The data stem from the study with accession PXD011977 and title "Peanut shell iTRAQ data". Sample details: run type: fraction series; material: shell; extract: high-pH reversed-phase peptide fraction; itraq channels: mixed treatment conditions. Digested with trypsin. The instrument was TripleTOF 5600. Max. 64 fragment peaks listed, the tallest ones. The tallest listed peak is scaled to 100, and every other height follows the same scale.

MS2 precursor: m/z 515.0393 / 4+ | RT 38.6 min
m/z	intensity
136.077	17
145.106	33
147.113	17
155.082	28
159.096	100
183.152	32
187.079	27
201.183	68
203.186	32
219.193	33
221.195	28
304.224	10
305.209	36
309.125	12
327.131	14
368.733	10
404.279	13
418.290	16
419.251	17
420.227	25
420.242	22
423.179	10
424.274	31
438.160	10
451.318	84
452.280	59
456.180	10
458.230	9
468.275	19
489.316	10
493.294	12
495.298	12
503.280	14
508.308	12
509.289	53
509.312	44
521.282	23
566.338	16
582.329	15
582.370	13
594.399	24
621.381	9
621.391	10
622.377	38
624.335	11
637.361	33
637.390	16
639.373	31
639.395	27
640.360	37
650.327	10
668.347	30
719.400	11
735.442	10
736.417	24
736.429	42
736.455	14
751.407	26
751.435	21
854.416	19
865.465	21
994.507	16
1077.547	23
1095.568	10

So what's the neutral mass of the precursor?
2056.128 Da, found by subtracting 1.00728 from the m/z and multiplying the difference by 4.

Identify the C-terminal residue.
The residue is lysine (K).

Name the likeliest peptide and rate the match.
[iTRAQ8plex]-FGLEGGETLIPGMK[iTRAQ8plex]
How sure: 99%
Not ruled out: nothing close

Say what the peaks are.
[(451.318, "y1"), (452.280, "b1"), (509.312, "b2"), (736.429, "y4"), (622.377, "b3"), (639.373, "y3"), (594.399, "a3"), (1077.547, "b8-H2O"), (751.435, "b4"), (865.465, "b6"), (994.507, "b7"), (582.370, "y2"), (719.400, "y4-NH3"), (1095.568, "b8")]

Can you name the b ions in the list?
b1, b2, b3, b4, b6, b7 and b8.

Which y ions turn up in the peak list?
y1, y2, y3 and y4.

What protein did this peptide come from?
2-oxoglutarate dehydrogenase, mitochondrial (Ahy_A04g017206, A0A445DAD3), residues 272 to 285; number of other genes with the same peptide: 2.

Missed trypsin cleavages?
None.